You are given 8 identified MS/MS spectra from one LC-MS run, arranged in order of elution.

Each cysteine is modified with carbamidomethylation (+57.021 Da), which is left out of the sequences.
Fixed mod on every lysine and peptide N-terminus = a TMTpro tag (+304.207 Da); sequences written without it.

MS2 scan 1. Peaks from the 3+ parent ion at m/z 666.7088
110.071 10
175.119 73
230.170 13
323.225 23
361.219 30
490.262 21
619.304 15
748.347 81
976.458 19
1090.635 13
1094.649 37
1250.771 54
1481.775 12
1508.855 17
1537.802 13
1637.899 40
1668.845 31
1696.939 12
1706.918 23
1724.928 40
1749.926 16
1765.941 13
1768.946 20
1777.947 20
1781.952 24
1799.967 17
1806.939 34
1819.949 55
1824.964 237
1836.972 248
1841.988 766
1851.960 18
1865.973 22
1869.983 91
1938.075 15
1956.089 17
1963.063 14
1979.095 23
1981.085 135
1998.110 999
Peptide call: RKELDEEESVR
Match probability: 90%
Interpreted peaks:
175.12,y(1)
361.22,y(3)
490.26,y(4)
619.30,y(5)
748.35,y(6)
976.46,y(8)
1537.80,y(10)
1250.77,b(5)
1508.86,b(7)
1637.90,b(8)
1724.93,b(9)
1706.92,b(9)-H2O
1696.94,a(9)
1998.11,precursor

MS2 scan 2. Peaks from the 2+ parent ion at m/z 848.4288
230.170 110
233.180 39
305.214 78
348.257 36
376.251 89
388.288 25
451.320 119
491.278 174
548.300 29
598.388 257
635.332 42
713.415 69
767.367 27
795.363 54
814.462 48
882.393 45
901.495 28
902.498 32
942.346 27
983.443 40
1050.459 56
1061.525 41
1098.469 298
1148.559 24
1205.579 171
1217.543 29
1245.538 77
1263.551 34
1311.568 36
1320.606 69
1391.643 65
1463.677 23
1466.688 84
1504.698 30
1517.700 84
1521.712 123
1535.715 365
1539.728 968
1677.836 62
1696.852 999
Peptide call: ADGSCSTDFK
Match probability: 99%
Interpreted peaks:
451.32,y(1)
598.39,y(2)
713.42,y(3)
814.46,y(4)
901.50,y(5)
1061.53,y(6)
1148.56,y(7)
1205.58,y(8)
1320.61,y(9)
376.25,b(1)
491.28,b(2)
548.30,b(3)
635.33,b(4)
795.36,b(5)
882.39,b(6)
983.44,b(7)
1098.47,b(8)
1245.54,b(9)
348.26,a(1)
767.37,a(5)
1217.54,a(9)
305.21,intact tag
902.50,y(5) M+1

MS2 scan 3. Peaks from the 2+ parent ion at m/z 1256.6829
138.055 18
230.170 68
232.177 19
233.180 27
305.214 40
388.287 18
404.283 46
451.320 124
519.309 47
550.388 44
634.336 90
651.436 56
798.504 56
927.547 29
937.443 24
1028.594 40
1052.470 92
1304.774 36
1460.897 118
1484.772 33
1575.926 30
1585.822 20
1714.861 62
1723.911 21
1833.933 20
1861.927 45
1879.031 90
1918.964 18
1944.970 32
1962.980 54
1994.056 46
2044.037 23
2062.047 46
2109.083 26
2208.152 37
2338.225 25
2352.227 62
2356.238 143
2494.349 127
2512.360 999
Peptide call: VDDSSEDKTEFTVK
Match probability: 99%
Interpreted peaks:
451.32,y(1)
550.39,y(2)
651.44,y(3)
798.50,y(4)
927.55,y(5)
1028.59,y(6)
1460.90,y(7)
1575.93,y(8)
1879.03,y(11)
1994.06,y(12)
2109.08,y(13)
404.28,b(1)
519.31,b(2)
634.34,b(3)
937.44,b(6)
1052.47,b(7)
1484.77,b(8)
1585.82,b(9)
1714.86,b(10)
1861.93,b(11)
1962.98,b(12)
2062.05,b(13)
1944.97,b(12)-H2O
2044.04,b(13)-H2O
1833.93,a(11)
2512.36,precursor
305.21,intact tag

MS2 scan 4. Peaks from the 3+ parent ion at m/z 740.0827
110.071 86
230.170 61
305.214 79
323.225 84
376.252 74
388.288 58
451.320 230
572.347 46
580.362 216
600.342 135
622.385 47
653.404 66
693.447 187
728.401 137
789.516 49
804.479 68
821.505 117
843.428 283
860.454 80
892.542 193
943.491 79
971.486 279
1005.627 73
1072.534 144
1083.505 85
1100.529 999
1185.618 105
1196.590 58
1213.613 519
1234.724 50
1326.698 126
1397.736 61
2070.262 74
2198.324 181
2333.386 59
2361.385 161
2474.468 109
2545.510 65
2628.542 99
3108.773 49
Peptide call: ASHQDQELLAQLEK
Match probability: 99%
Interpreted peaks:
451.32,y(1)
580.36,y(2)
693.45,y(3)
821.51,y(4)
892.54,y(5)
1005.63,y(6)
376.25,b(1)
600.34,b(3)
728.40,b(4)
843.43,b(5)
971.49,b(6)
1100.53,b(7)
1213.61,b(8)
1326.70,b(9)
1397.74,b(10)
804.48,y(4)-NH3
1083.51,b(7)-NH3
1196.59,b(8)-NH3
572.35,a(3)
943.49,a(6)
1072.53,a(7)
1185.62,a(8)
110.07,imm. H
305.21,intact tag

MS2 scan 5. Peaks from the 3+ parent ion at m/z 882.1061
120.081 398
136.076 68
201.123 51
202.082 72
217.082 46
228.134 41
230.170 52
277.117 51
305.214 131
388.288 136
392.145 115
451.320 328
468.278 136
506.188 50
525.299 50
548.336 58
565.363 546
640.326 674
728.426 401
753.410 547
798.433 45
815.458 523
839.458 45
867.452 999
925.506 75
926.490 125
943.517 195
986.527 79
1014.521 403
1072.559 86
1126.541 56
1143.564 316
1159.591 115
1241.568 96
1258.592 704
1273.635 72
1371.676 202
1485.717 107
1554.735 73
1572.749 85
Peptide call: YGDINFEDLNSEQSYNK
Match probability: 99%
Interpreted peaks:
451.32,y(1)
565.36,y(2)
728.43,y(3)
815.46,y(4)
943.52,y(5)
1072.56,y(6)
1159.59,y(7)
1273.64,y(8)
468.28,b(1)
525.30,b(2)
640.33,b(3)
753.41,b(4)
867.45,b(5)
1014.52,b(6)
1143.56,b(7)
1258.59,b(8)
1371.68,b(9)
1485.72,b(10)
1572.75,b(11)
548.34,y(2)-NH3
798.43,y(4)-NH3
925.51,y(5)-H2O
926.49,y(5)-NH3
1126.54,b(7)-NH3
1241.57,b(8)-NH3
1554.74,b(11)-H2O
839.46,a(5)
986.53,a(6)
202.08,NS internal
217.08,SE internal
228.13,IN internal
277.12,FE internal
392.15,FED internal
506.19,NFED internal
120.08,imm. F
136.08,imm. Y
305.21,intact tag

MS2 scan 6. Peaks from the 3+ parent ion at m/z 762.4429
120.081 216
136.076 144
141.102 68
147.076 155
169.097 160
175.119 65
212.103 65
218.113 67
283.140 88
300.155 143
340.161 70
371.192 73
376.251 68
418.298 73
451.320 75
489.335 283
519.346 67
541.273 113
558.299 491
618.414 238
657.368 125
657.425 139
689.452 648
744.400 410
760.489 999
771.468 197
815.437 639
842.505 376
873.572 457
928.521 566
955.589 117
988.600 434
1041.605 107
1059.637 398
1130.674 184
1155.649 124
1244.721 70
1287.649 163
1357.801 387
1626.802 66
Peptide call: ITVAALDAANLLASVPASQR
Match probability: 99%
Interpreted peaks:
175.12,y(1)
558.30,y(5)
657.37,y(6)
744.40,y(7)
815.44,y(8)
928.52,y(9)
1041.61,y(10)
1155.65,y(11)
418.30,b(1)
519.35,b(2)
618.41,b(3)
689.45,b(4)
760.49,b(5)
873.57,b(6)
988.60,b(7)
1059.64,b(8)
1130.67,b(9)
1244.72,b(10)
1357.80,b(11)
541.27,y(5)-NH3
141.10,PA-CO internal
169.10,PA internal
300.16,ALD internal
371.19,AALD internal

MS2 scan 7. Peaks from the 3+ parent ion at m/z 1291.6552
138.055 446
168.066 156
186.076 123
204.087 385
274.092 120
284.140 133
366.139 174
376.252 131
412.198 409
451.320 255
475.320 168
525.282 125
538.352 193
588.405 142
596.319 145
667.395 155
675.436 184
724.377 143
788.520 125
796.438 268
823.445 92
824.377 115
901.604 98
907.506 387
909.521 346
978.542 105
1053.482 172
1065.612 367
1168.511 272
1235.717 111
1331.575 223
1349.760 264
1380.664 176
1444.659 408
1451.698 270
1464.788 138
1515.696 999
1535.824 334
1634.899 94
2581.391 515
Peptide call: M[Oxidation]NEETGADYLAPWQLAQVADGGGLGVIEESK
Match probability: 99%
Interpreted peaks:
451.32,y(1)
538.35,y(2)
667.40,y(3)
796.44,y(4)
909.52,y(5)
1065.61,y(7)
1235.72,y(9)
1349.76,y(11)
1464.79,y(12)
1535.82,y(13)
1634.90,y(14)
824.38,b(4)
1053.48,b(7)
1168.51,b(8)
1331.58,b(9)
1444.66,b(10)
1515.70,b(11)
724.38,y(12)-NH3++
1380.66,b(10)-CH4SO
1451.70,b(11)-CH4SO
284.14,PW internal
412.20,PWQ internal
525.28,PWQL internal
596.32,PWQLA internal

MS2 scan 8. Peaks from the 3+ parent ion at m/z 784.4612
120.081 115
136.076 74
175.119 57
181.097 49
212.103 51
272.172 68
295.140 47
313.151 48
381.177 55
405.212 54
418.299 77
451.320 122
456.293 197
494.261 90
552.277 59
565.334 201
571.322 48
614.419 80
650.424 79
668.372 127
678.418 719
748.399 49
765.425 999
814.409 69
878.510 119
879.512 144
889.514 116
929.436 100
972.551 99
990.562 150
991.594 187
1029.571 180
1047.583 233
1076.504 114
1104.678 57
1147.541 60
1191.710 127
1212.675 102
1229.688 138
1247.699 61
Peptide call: LM[Oxidation]IPNTGISLLIPPDAIPR
Match probability: 99%
Interpreted peaks:
175.12,y(1)
272.17,y(2)
456.29,y(4)
571.32,y(5)
668.37,y(6)
765.43,y(7)
878.51,y(8)
991.59,y(9)
1104.68,y(10)
1191.71,y(11)
418.30,b(1)
565.33,b(2)
678.42,b(3)
889.51,b(5)
990.56,b(6)
1047.58,b(7)
1247.70,b(9)
748.40,y(7)-NH3
614.42,b(3)-CH4SO
972.55,b(6)-H2O
1029.57,b(7)-H2O
1229.69,b(9)-H2O
650.42,a(3)
212.10,PN internal
295.14,PNT-H2O internal
313.15,PNT internal
381.18,PPDA internal
494.26,PPDAI internal

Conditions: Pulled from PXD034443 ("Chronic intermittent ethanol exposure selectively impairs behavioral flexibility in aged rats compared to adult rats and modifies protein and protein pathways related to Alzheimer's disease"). In terms of species, the sample is from Rattus norvegicus. Recorded for this sample: material: hippocampus; time: young adult (8 weeks old at start); tmt mix: ethanol gavage and water gavage rats; fraction: 19. Enzymatic digestion was performed using trypsin. Spectrometer: Q Exactive HF.